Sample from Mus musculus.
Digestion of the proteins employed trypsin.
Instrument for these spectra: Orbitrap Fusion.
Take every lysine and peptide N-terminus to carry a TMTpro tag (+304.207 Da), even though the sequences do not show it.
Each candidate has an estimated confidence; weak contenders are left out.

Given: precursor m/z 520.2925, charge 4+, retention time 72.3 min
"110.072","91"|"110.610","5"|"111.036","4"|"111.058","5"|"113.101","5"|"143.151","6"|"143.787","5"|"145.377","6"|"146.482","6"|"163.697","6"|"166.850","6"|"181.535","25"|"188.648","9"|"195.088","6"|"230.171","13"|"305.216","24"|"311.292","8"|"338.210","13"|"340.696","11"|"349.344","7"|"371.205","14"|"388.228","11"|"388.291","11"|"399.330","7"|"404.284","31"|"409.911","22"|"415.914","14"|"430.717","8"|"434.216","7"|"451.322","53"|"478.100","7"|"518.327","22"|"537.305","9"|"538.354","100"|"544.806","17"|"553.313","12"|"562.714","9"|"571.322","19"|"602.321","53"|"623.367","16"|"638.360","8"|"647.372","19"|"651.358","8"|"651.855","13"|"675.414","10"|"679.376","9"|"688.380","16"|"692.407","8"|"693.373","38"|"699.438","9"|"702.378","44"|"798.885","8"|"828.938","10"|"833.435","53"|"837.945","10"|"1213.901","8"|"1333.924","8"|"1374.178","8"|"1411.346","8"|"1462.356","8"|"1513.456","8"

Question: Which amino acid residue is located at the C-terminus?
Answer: K = lysine.

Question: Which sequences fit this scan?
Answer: VNEADVRDVTHSK - very strong

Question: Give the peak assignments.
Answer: y2 at 538.35, immonium H at 110.07, y1 at 451.32, b5 at 833.44, b8 2+ at 602.32, b10 2+ at 702.38, b10-H2O 2+ at 693.37, b1 at 404.28, cleaved tag at 305.22, b2 at 518.33, b3 at 647.37, b7 2+ at 544.81, y8 2+ at 623.37, y8 3+ at 415.91, int. DVR at 371.21, b9 2+ at 651.86, y3 2+ at 338.21, y12 2+ at 837.95, y12-H2O 2+ at 828.94, y3 at 675.41

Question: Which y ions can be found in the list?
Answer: y1, y2, y3, y8 and y12.

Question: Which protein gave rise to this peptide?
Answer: Disks large homolog 1 (Dlg1, Q811D0), residues 279 to 291.

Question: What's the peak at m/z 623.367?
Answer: m/z 623.367, ion y8 2+, the last 8 residues (VRDVTHSK), charge 2+.